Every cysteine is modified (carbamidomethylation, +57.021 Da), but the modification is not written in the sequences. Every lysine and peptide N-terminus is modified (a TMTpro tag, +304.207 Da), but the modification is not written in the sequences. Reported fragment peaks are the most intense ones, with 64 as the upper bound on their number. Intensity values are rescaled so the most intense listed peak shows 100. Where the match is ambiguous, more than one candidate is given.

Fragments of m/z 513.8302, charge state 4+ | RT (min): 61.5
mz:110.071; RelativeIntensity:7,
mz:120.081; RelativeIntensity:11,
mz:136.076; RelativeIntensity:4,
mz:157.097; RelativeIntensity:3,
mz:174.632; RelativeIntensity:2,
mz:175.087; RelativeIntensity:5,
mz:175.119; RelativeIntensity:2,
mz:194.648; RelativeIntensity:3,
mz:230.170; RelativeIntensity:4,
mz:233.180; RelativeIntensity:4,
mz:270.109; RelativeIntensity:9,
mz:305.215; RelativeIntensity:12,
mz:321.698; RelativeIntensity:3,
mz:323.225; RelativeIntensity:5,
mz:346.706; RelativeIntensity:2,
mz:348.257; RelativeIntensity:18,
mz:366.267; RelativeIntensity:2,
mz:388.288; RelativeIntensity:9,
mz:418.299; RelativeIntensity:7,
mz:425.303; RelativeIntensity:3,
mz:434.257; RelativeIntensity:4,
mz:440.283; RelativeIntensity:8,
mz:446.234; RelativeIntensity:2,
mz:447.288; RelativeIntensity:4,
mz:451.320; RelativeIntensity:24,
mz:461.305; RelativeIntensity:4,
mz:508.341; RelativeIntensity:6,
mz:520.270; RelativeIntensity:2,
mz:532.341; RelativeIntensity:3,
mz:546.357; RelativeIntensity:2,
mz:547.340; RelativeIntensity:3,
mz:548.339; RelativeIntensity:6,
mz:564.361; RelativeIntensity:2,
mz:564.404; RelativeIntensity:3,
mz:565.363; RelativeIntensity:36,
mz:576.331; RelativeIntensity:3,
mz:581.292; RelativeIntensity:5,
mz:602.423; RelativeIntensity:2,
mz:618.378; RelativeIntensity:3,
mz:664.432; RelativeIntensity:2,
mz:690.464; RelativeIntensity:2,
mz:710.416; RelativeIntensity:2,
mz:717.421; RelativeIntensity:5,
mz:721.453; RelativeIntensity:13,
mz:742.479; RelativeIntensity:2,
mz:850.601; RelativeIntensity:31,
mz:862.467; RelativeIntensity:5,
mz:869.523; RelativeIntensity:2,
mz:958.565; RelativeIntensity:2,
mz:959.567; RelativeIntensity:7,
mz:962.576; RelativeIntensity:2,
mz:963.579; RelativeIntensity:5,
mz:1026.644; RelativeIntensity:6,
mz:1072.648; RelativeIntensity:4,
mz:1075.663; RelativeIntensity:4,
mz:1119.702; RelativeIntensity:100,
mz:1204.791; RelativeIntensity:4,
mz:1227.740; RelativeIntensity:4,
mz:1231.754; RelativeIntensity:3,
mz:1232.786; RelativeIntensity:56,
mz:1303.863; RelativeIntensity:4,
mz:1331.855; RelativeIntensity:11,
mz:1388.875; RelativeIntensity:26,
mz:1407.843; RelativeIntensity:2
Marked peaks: y1 451.320, y2 565.363, y3 664.432, y4 721.453, b1 418.299, b2 850.601, b5 1119.702, b6 1232.786, b7 1331.855, b8 1388.875, y2-NH3 548.339, a6 1204.791, a7 1303.863, internal-VG 157.097, internal-PGD 270.109, cleaved tag 305.215
Top hit: LKPGDLVGVNK
Estimated probability: 99%
Theoretical neutral mass: 2051.2924 Da
Matched intensity: 64%
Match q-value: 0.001
Protein match: 26S proteasome regulatory subunit 6A (Psmc3, Q63569)
Organism: Rattus norvegicus
Neutral mass: 2051.292 Da
Order taken from the database: P3-D5

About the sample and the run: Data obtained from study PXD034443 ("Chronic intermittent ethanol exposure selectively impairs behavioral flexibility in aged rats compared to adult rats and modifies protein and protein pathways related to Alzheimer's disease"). Derived from Rattus norvegicus. Recorded for this sample: material: hippocampus; time: aged (70 weeks old at start); tmt mix: ethanol gavage and water gavage rats; fraction: 19. Protease: trypsin. Recorded on Q Exactive HF.